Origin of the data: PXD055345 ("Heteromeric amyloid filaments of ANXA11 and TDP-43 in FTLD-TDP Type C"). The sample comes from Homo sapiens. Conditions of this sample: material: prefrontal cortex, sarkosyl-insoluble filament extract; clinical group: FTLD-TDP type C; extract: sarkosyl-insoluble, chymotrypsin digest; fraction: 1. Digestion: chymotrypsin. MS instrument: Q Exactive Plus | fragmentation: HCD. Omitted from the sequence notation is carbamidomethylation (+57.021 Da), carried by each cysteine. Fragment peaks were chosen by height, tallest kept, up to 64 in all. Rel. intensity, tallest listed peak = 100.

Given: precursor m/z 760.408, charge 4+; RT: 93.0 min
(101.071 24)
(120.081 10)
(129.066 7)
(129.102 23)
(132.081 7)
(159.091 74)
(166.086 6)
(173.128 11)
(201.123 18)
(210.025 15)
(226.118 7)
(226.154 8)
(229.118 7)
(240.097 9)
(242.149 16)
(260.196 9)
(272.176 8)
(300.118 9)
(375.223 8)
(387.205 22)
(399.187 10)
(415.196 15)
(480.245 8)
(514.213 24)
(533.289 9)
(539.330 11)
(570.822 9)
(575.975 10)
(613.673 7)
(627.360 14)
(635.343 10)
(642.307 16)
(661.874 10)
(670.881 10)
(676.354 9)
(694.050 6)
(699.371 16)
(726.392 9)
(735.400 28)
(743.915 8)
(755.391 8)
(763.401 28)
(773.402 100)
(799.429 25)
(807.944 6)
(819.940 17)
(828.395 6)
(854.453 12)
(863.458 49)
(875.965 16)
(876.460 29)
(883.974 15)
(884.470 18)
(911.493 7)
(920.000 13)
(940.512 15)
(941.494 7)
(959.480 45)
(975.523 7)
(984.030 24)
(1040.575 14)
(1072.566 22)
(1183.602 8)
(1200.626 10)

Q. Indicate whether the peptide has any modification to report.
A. Nope.

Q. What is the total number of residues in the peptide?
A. The peptide has 27 residues.

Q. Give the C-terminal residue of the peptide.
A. It is leucine or isoleucine (L/I).

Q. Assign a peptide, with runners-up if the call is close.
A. VTPKTTGARVELSEQQLQLWPSDVDKL
Probability correct: 0.99

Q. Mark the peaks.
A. 101.071 imm. Q; 129.066 int. GA; 159.091 imm. W; 173.128 a_2; 201.123 b_2; 226.154 int. PK; 229.118 int. VE; 242.149 int. QL; 260.196 y_2; 300.118 int. PSD; 375.223 y_3; 387.205 y_7^2; 399.187 int. PSDV; 480.245 y_8^2; 514.213 int. PSDVD; 533.289 b_15^3; 570.822 b_11^2; 575.975 b_16^3; 613.673 b_17^3; 627.360 b_12^2; 642.307 int. PSDVDK; 661.874 b_13-H2O^2; 670.881 b_13^2; 676.354 y_6; 694.050 b_19^3; 726.392 b_14-H2O^2; 735.400 b_14^2; 755.391 y_7-H2O; 773.402 y_7; 799.429 b_15^2; 854.453 b_16-H2O^2; 863.458 b_16^2; 911.493 b_17-NH3^2; 920.000 b_17^2; 959.480 y_8; 975.523 b_18-NH3^2; 984.030 b_18^2; 1040.575 b_19^2; 1072.566 y_9; 1183.602 y_10-NH3; 1200.626 y_10

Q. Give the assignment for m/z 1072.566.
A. The m/z 1072.566 peak is y_9, meaning the last 9 residues (LWPSDVDKL), charge 1+.

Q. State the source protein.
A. 2',3'-cyclic-nucleotide 3'-phosphodiesterase (CNP, P09543), residues 291 to 317.

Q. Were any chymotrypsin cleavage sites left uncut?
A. 3, on the C-terminal side of L12, L17 and L19.

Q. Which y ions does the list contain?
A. y2, y3, y6, y7, y8, y9 and y10.